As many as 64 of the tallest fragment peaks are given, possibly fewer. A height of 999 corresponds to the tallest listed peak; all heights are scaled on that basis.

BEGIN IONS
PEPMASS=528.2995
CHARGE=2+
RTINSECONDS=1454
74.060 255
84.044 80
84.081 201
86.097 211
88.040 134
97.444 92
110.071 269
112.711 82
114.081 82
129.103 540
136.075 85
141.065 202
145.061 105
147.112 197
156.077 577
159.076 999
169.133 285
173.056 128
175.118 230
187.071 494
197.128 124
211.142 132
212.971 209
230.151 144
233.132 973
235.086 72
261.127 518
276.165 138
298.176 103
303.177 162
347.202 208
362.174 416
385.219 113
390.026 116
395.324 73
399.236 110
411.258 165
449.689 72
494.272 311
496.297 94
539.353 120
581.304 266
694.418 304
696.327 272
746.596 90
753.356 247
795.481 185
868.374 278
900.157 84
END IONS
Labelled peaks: 156.077 -> y1 +H, 385.219 -> y3 +TK, 694.418 -> y6 +PLV, 795.481 -> y7 +T, 261.127 -> b2 +M[Oxidation]I, 362.174 -> b3 +T, 197.128 -> b2-64, 298.176 -> b3-64, 233.132 -> a2, 496.297 -> parent-64^2, 411.258 -> TPLV internal, 539.353 -> PLVTK internal, 74.060 -> T immonium, 84.081 -> K-17 immonium, 86.097 -> L/I immonium, 110.071 -> H immonium
Likeliest peptide: M[Oxidation]ITPLVTKH
P(correct): 0.90
Modifications: oxidation on M1 | Calculated mass: 1054.5845 Da | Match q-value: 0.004 | Source protein: Guanidinoacetate N-methyltransferase (GAMT, Q2TBQ3) | Protein positions: 228-236 | Species: Bos taurus

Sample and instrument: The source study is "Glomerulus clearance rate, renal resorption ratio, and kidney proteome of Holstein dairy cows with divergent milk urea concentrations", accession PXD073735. This one is from Bos taurus. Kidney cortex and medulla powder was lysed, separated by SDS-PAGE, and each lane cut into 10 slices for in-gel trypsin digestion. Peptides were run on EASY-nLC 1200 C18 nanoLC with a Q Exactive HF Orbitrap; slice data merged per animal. Conditions of this sample: strain: German Holstein; material: kidney cortex and medulla; medium: total mixed ration, 15% crude protein. The protein sample was treated with trypsin for digestion. Instrument used: Q Exactive HF.